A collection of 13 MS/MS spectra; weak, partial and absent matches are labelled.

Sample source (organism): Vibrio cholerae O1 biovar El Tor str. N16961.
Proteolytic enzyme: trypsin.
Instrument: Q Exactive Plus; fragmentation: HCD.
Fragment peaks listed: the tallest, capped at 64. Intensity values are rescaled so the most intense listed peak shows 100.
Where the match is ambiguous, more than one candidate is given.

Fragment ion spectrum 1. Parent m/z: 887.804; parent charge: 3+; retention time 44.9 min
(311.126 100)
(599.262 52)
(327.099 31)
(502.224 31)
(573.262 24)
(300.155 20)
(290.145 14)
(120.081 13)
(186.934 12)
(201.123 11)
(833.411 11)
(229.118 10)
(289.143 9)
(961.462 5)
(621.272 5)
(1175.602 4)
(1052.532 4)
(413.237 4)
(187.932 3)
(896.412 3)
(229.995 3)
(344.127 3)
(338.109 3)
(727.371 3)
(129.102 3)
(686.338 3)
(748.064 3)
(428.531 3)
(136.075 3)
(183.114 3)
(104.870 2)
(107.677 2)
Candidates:
* DIAIENASVVVLNFTLQFLAPDDR isolated at M+1 - probable, 90%
PTMs: none
Chemical formula: C120H190N30O38
Measured neutral mass: 2660.390 Da (M+1 peak)
Order not fixed by the main ion series: D1-I2, E5-F14, T15-L16, P21-D22, D23-R24
Fragment matches:
ion	m/z
imm(F)	120.081
a(2)	201.123
b(2)	229.118
y(2)	290.145
b(3)	300.155
b(4)	413.237
y(4)	502.224
y(5)	573.262
y(6)	686.338
y(7)	833.411
y(8)	961.462
y(10)	1175.602

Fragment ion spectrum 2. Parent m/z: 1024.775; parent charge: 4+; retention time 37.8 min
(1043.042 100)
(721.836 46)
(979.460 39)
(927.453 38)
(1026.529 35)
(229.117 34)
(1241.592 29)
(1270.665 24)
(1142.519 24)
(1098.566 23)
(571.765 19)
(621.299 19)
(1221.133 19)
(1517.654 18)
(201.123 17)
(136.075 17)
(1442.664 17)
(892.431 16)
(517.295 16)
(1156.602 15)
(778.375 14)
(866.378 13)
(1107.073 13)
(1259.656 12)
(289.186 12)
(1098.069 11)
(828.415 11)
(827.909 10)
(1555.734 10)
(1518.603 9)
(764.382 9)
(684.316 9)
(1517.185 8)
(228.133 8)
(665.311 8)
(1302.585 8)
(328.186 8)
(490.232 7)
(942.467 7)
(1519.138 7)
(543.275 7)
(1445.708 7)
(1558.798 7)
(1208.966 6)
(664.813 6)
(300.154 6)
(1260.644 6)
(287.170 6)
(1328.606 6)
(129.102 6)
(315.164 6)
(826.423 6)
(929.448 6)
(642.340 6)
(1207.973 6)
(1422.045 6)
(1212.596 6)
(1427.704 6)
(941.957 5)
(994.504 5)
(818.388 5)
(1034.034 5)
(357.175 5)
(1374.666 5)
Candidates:
* LHGHEEYIYVSGGIVEVQPGTATVLADTAIRGEDLDAAK isolated at M+1 - confident, 99%
PTMs: none
Chemical formula: C180H284N48O61
Measured neutral mass: 4095.071 Da (M+1 peak)
Order not fixed by the main ion series: L1-Y7, G20-V24, T28-R31, G32-D34, L35-D36, A37-K39
Fragment matches:
ion	m/z
y(1)-H2O	129.102
imm(Y)	136.075
y(2)-NH3	201.123
int. VQ	228.133
int. VE	229.117
y(3)	289.186
int. LAD	300.154
int. SGGI	315.164
int. VEV	328.186
int. EVQ	357.175
b(8)++	490.232
y(5)	517.295
b(9)++	571.765
b(10)++	621.299
b(11)++	664.813
b(11)++ isotope	665.311
b(12)-H2O++	684.316
b(13)++	721.836
b(14)++	778.375
y(8)	818.388
b(15)++	827.909
b(15)++ isotope	828.415
b(7)	866.378
b(16)++	892.431
b(17)++	941.957
b(17)++ isotope	942.467
b(8)	979.460
y(20)++	994.504
y(21)-H2O++	1034.034
y(21)++	1043.042
y(22)-H2O++	1098.069
y(22)-NH3++	1098.566
y(22)++	1107.073
b(9)	1142.519
y(23)++	1156.602
y(24)-NH3++	1212.596
y(24)++	1221.133
b(10)	1241.592
y(12)	1259.656
y(25)++	1270.665
b(11)	1328.606
y(13)	1374.666
y(14)-H2O	1427.704
b(13)	1442.664
y(14)	1445.708
b(14)	1555.734
y(15)	1558.798

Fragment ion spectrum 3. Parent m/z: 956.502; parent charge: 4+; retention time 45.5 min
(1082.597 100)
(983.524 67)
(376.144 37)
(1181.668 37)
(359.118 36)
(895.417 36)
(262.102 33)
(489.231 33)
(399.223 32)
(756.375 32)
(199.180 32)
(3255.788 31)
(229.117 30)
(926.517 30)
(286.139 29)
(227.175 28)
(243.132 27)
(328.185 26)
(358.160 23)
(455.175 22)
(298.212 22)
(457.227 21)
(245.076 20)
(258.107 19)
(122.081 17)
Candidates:
* IIAALESDLGVVLDIEQVLEIEDVEDIIDAVINNE isolated at M+2 - probable, 85%
PTMs: none
Chemical formula: C168H278N38O62
Measured neutral mass: 3821.979 Da (M+2 peak)
Order not fixed by the main ion series: A4-L9, L13-V31, N34-E35
Fragment matches:
ion	m/z
a(2)	199.180
b(2)	227.175
int. DL	229.117
int. LE	243.132
y(2)-NH3	245.076
int. EQ	258.107
y(2)	262.102
int. DLG	286.139
b(3)	298.212
int. VLD	328.185
int. DIE	358.160
y(3)-NH3	359.118
y(3)	376.144
int. IDAV	399.223
int. IEDV	457.227
y(4)	489.231
b(9)	926.517
b(10)	983.524
b(11)	1082.597
b(12)	1181.668

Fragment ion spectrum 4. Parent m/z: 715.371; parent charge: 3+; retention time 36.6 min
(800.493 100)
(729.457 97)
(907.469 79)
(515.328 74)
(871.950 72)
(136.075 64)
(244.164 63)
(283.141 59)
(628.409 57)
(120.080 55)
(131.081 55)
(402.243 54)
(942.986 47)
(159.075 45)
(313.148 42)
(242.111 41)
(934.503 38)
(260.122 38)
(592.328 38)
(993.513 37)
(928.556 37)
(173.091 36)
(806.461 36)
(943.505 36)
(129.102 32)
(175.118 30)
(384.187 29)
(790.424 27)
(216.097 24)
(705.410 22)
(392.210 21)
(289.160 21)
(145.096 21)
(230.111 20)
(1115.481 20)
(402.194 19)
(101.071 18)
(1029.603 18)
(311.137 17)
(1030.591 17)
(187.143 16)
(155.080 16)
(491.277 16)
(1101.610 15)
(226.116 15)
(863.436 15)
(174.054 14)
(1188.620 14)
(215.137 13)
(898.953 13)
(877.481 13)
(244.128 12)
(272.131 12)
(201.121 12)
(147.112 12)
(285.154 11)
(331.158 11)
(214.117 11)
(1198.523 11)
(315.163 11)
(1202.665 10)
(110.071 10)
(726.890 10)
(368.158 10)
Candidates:
* SATAAYQEVTATQATLLINR plus a sodium ion in place of a proton (+21.982 Da), site not determined - probable, 90%
Measured neutral mass: 2143.091 Da
Fragment matches:
ion	m/z
imm(Q)	101.071
a(2)	131.081
imm(Y)	136.075
int. AT-CO	145.096
int. AT-H2O	155.080
b(2)	159.075
int. AT	173.091
y(1)	175.118
int. TL-CO	187.143
int. VT	201.121
int. TL	215.137
int. ATA-H2O	226.116
int. TQ	230.111
b(3)-H2O	242.111
int. ATA	244.128
b(3)	260.122
y(2)-NH3	272.131
y(2)	289.160
b(4)-H2O	313.148
int. ATAA	315.163
b(4)	331.158
b(5)-H2O	384.187
b(5)	402.194
y(3)	402.243
y(4)	515.328
y(5)	628.409
y(6)	729.457
y(14)++	790.424
y(7)	800.493
y(15)-NH3++	863.436
y(15)++	871.950
y(16)-NH3++	898.953
y(16)++	907.469
y(8)	928.556
y(17)++	942.986
y(18)++	993.513
y(9)	1029.603
b(11)	1115.481
b(12)-H2O	1198.523

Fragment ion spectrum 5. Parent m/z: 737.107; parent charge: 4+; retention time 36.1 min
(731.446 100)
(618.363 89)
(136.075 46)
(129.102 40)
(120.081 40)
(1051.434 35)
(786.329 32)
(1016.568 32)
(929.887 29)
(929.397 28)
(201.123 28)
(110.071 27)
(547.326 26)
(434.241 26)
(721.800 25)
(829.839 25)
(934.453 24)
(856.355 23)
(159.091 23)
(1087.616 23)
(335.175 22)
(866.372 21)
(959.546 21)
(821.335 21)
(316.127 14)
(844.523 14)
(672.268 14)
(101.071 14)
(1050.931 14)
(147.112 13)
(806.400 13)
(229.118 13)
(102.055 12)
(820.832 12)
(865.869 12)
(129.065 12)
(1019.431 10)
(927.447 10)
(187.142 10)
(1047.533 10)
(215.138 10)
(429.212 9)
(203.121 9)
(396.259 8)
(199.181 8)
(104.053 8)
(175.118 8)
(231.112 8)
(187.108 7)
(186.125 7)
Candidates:
* MVEM[+15.9949]HANDRNEVESAQAGDIIAIVGMK isolated at M+1 - possible, 60%
* MVEMH[+15.9949]ANDRNEVESAQAGDIIAIVGMK isolated at M+1 - unlikely, 20%
* M[+15.9949]VEMHANDRNEVESAQAGDIIAIVGMK isolated at M+1 - unlikely, 15%
Measured neutral mass: 2944.399 Da (M+1 peak)
Fragment matches under the best match:
ion	m/z
imm(Q)	101.071
imm(E)	102.055
imm(M)	104.053
imm(H)	110.071
int. AG	129.065
y(1)-H2O	129.102
y(1)	147.112
int. VE-CO	201.123
a(2)	203.121
int. VE	229.118
b(2)	231.112
y(3)	335.175
y(4)	434.241
y(5)	547.326
y(6)	618.363
b(11)++	672.268
b(12)++	721.800
y(7)	731.446
b(13)++	786.329
b(14)-H2O++	820.832
b(14)-NH3++	821.335
b(14)++	829.839
y(8)	844.523
b(15)-H2O++	856.355
b(16)++	929.397
y(9)	959.546
y(10)	1016.568
b(19)++	1050.931
b(19)++ isotope	1051.434
y(11)	1087.616

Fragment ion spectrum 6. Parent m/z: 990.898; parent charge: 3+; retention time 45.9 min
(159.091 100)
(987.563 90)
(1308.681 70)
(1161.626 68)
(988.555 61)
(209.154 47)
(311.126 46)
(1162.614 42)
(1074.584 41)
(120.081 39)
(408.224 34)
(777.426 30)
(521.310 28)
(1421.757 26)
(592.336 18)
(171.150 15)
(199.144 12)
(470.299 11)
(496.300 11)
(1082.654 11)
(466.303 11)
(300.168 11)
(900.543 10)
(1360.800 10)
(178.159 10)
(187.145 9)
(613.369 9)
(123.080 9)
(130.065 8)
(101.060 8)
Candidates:
* VVTLGIFGLTVFLWIFSSPINAALGGFK isolated at M+3 - probable, 90%
PTMs: none
Chemical formula: C147H223N31O34
Measured neutral mass: 2969.672 Da (M+3 peak)
Order not fixed by the main ion series: T3-G5, I6-L9, T10-L13, P19-I20, N21-A22, G25-K28
Fragment matches:
ion	m/z
imm(F)	120.081
imm(W)	159.091
a(2)	171.150
b(2)	199.144
int. LW	300.168
y(4)	408.224
b(5)	470.299
y(5)	521.310
y(6)	592.336
y(8)	777.426
b(9)	900.543
y(10)	987.563
y(11)	1074.584
b(11)-H2O	1082.654
y(12)	1161.626
y(13)	1308.681
b(13)	1360.800
y(14)	1421.757

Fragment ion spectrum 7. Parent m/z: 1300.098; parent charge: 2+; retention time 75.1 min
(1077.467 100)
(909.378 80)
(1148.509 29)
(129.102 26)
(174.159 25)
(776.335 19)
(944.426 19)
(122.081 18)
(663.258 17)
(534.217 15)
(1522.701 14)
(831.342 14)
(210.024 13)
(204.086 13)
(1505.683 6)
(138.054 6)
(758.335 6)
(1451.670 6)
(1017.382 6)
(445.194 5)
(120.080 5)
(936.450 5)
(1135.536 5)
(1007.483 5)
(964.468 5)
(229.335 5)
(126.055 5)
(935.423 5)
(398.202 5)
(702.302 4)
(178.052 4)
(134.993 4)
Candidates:
* NPAPQATQQAQSTGAAPAPSFSDELD - possible, 60%
Measured neutral mass: 2598.181 Da
Fragment matches:
ion	m/z
imm(F)	120.080
int. PQAT	398.202
int. PSFSD	534.217
int. PSFSDE	663.258
y(8)	909.378
b(9)	936.450
b(10)	1007.483
y(10)	1077.467
b(11)	1135.536
y(11)	1148.509
b(15)	1451.670
b(16)-NH3	1505.683
b(16)	1522.701

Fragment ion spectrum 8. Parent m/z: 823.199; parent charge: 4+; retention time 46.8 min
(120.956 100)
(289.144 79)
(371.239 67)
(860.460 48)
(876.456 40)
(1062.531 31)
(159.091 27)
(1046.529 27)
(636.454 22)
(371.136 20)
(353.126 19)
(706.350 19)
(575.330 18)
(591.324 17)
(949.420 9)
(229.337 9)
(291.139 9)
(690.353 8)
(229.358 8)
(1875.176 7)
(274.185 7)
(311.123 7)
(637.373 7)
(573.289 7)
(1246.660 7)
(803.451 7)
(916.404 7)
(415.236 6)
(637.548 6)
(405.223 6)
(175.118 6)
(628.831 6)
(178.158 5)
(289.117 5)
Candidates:
* QETMQTTLIVLAVSIVMALALW[+15.9949]GIDGIMVR isolated at M+1 - possible, 45%
* QETMQTTLIVLAVSIVMALALWGIDGIM[+15.9949]VR isolated at M+1 - unlikely, 35%
* QETMQTTLIVLAVSIVM[+15.9949]ALALWGIDGIMVR isolated at M+1 - unlikely, 5%
Measured neutral mass: 3288.767 Da (M+1 peak)
Fragment matches under the best match:
ion	m/z
imm(W)	159.091
y(1)	175.118
y(2)	274.185
y(3)	405.223
int. IVMA	415.236
y(5)	575.330
y(6)	690.353
y(7)	803.451
y(8)	860.460
b(8)-NH3	916.404
b(9)	1046.529
y(9)	1062.531
y(11)	1246.660

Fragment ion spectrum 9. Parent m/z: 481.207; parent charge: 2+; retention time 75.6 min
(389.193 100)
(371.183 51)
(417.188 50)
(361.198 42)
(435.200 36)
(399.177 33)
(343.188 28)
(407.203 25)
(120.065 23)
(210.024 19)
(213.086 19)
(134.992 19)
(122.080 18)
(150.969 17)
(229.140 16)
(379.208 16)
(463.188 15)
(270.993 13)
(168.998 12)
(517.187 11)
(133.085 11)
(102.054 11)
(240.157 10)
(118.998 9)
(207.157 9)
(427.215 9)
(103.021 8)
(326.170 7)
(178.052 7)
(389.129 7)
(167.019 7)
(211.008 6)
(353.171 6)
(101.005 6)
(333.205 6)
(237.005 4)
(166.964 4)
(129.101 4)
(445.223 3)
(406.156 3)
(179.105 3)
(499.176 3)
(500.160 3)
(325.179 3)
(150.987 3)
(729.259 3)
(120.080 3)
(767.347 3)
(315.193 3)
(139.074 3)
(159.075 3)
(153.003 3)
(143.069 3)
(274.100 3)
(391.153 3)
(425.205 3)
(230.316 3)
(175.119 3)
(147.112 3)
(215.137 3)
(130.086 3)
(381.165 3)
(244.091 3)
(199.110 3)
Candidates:
* TGDDQPDLT - probable, 85%
PTMs: none
Chemical formula: C38H60N10O19
Measured neutral mass: 960.399 Da
Order not fixed by the main ion series: T1-G2, P6-D7
Fragment matches:
ion	m/z
y(1)-H2O	102.054
y(1)	120.065
b(2)	159.075
y(2)-H2O	215.137
b(3)	274.100
b(4)	389.129
y(4)-H2O	427.215
y(4)	445.223
b(5)-H2O	499.176
b(5)-NH3	500.160
b(5)	517.187
b(7)	729.259

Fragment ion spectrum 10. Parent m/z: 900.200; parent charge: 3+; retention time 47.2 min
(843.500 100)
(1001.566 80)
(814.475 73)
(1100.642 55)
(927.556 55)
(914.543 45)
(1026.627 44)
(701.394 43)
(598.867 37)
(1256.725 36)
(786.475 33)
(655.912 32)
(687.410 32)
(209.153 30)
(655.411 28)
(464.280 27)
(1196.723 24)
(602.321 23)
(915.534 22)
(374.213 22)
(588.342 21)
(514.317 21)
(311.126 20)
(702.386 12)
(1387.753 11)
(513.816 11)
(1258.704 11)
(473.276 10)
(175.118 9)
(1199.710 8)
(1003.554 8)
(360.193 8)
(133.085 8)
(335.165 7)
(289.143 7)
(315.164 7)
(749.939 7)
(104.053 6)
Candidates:
* MTLLEVIIVLGIM[+15.9949]GVVSAGVVTLAQR - likely, 80%
* M[+15.9949]TLLEVIIVLGIMGVVSAGVVTLAQR - unlikely, 10%
Measured neutral mass: 2697.578 Da
Fragment matches under the best match:
ion	m/z
imm(M)	104.053
y(1)	175.118
int. VSAG	315.164
y(3)	374.213
y(5)	588.342
y(6)	687.410
y(14)++	702.386
y(7)	786.475
y(8)	843.500
y(9)	914.543
y(10)	1001.566
y(11)	1100.642
y(12)	1199.710
y(13)	1256.725

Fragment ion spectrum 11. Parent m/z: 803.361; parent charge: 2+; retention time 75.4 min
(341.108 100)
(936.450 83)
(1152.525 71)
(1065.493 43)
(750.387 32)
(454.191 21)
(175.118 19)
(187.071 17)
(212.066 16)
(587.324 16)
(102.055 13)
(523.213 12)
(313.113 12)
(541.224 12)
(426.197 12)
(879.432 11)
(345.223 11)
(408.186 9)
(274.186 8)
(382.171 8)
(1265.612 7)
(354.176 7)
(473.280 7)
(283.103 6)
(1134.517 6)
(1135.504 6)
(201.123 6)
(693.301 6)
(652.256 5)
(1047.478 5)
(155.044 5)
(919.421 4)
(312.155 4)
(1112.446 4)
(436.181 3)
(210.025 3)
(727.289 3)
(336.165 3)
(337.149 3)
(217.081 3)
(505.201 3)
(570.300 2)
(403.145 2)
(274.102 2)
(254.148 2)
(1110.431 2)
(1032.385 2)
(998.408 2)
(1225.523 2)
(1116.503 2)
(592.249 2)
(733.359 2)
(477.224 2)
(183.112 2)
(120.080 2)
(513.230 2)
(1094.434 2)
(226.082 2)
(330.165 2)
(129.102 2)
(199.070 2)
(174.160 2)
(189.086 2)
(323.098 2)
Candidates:
* GN[-17.0265]GELSEGEYNQAVR - likely, 75%
Measured neutral mass: 1604.707 Da
Fragment matches:
ion	m/z
imm(E)	102.055
b(2)	155.044
y(1)	175.118
int. LS-H2O	183.112
int. GE	187.071
int. SE-CO	189.086
int. SE-H2O	199.070
int. LS	201.123
b(3)	212.066
int. SE	217.081
int. SEG	274.102
y(2)	274.186
int. ELS-H2O	312.155
a(4)	313.113
b(4)-H2O	323.098
int. ELS	330.165
b(4)	341.108
y(3)	345.223
int. SEGE	403.145
a(5)	426.197
b(5)-H2O	436.181
b(5)	454.191
y(4)	473.280
a(6)	513.230
b(6)-H2O	523.213
b(6)	541.224
y(5)-NH3	570.300
y(5)	587.324
b(7)-H2O	652.256
b(8)	727.289
y(6)-NH3	733.359
y(6)	750.387
y(7)	879.432
y(8)-NH3	919.421
y(8)	936.450
y(9)-H2O	1047.478
y(9)	1065.493
y(10)-H2O	1134.517
y(10)-NH3	1135.504
y(10)	1152.525
y(11)	1265.612

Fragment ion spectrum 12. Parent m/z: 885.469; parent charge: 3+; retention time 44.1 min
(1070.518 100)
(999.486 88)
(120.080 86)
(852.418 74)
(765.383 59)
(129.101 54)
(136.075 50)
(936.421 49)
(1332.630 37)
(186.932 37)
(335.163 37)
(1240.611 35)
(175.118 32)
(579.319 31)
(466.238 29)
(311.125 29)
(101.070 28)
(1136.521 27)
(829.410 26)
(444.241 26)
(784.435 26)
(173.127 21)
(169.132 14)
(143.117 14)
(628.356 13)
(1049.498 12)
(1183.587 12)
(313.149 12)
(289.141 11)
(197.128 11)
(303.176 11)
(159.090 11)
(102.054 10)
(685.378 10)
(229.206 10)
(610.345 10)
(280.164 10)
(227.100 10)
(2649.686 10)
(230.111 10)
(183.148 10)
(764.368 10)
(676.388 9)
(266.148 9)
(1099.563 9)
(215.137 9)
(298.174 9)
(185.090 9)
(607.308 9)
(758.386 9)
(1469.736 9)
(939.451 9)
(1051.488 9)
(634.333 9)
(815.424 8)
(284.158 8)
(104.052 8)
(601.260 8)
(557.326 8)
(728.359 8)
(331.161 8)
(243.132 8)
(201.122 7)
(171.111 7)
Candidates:
* TTQLLAGVTGIEDLGIAFSGELYQR isolated at M+2 - confident, 99%
PTMs: none
Chemical formula: C118H190N30O39
Measured neutral mass: 2653.385 Da (M+2 peak)
Order not fixed by the main ion series: T1-Q3, V8-L14, G20-E21
Fragment matches:
ion	m/z
imm(Q)	101.070
imm(E)	102.054
imm(F)	120.080
imm(Y)	136.075
int. GI-CO	143.117
int. GI	171.111
int. VT-CO	173.127
y(1)	175.118
b(2)-H2O	185.090
int. VT	201.122
int. IE-CO	215.137
int. TQ	230.111
int. IE	243.132
y(2)	303.176
b(3)-H2O	313.149
b(3)	331.161
b(4)	444.241
y(3)	466.238
b(5)	557.326
y(4)	579.319
b(6)-H2O	610.345
b(6)	628.356
b(7)	685.378
y(6)	765.383
y(7)	852.418
y(8)	999.486
y(9)	1070.518
y(10)	1183.587
y(11)	1240.611

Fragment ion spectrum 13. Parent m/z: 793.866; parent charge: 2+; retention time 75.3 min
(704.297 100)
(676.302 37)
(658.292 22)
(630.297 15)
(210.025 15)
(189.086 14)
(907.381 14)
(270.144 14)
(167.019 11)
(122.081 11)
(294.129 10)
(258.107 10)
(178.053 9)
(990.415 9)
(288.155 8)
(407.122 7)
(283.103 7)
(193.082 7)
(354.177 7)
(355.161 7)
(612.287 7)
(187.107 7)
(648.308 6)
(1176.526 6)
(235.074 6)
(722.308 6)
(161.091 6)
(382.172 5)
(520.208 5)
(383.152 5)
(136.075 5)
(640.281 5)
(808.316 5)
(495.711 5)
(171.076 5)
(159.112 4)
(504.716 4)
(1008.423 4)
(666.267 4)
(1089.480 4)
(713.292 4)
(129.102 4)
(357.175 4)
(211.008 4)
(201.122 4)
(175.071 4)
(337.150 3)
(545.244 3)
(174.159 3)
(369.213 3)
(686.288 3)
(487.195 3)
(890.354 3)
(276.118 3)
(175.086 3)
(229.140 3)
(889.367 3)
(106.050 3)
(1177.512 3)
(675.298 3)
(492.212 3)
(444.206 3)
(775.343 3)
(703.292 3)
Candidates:
* M[+15.9949]SGDLSSNVTVSVTSS - confident, 99%
PTMs: oxidation on M1
Chemical formula: C62H107N17O29S
Measured neutral mass: 1585.717 Da
Order not fixed by the main ion series: M1-S2, G3-D4, S6-N8, V11-V13
Fragment matches:
ion	m/z
y(1)	106.050
b(2)-CH4SO	171.076
y(2)-H2O	175.071
y(2)	193.082
b(2)	235.074
y(3)-H2O	276.118
y(3)	294.129
b(4)	407.122
a(5)	492.212
b(5)	520.208
b(8)	808.316
b(9)-H2O	889.367
b(9)-NH3	890.354
b(9)	907.381
b(10)-H2O	990.415
b(10)	1008.423
b(11)-H2O	1089.480
b(12)-H2O	1176.526
b(12)-NH3	1177.512